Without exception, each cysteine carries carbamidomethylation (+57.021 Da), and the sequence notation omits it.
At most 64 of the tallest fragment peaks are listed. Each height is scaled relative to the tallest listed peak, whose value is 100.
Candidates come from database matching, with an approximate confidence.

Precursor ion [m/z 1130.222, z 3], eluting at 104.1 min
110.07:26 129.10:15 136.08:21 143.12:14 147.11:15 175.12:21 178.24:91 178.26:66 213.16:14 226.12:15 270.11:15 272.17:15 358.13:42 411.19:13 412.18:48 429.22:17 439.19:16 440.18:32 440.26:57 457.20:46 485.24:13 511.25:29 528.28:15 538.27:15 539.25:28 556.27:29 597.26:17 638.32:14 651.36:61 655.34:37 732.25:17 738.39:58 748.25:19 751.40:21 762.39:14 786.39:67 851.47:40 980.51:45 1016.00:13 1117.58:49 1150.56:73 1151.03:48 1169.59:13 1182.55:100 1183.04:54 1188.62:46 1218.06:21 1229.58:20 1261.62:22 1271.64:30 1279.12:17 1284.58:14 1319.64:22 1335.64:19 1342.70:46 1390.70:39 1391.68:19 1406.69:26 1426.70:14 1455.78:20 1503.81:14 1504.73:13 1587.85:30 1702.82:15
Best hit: AGNDVVVIVSAPGDM(ox)TDDLIAMAHEISPNPPAR, probability 0.65; else AGNDVVVIVSAPGDMTDDLIAM(ox)AHEISPNPPAR, probability 0.35
Neutral mass: 3387.644 Da
Annotation, taking the likeliest candidate: 110.07 (Imm-H); 175.12 (y1); 213.16 (internal-VI); 226.12 (internal-APG); 358.13 (b4); 439.19 (b5-H2O); 440.18 (b5-NH3); 440.26 (y4); 457.20 (b5); 528.28 (a6); 538.27 (b6-H2O); 539.25 (b6-NH3); 556.27 (b6); 638.32 (b7-NH3); 651.36 (y6); 655.34 (b7); 738.39 (y7); 751.40 (b8-NH3); 851.47 (y8); 980.51 (y9); 1117.58 (y10); 1150.56 (y22-CH4SO 2+); 1182.55 (y22 2+); 1188.62 (y11); 1218.06 (y23 2+); 1319.64 (y12); 1390.70 (y13)

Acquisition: This one is from Moorella thermoacetica ATCC 39073. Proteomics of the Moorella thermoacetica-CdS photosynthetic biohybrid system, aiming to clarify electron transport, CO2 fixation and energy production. Experimental condition: strain: ATCC 39073. Digestion enzyme: trypsin. The measurements used Orbitrap Fusion Lumos as the mass spectrometer and HCD for fragmentation.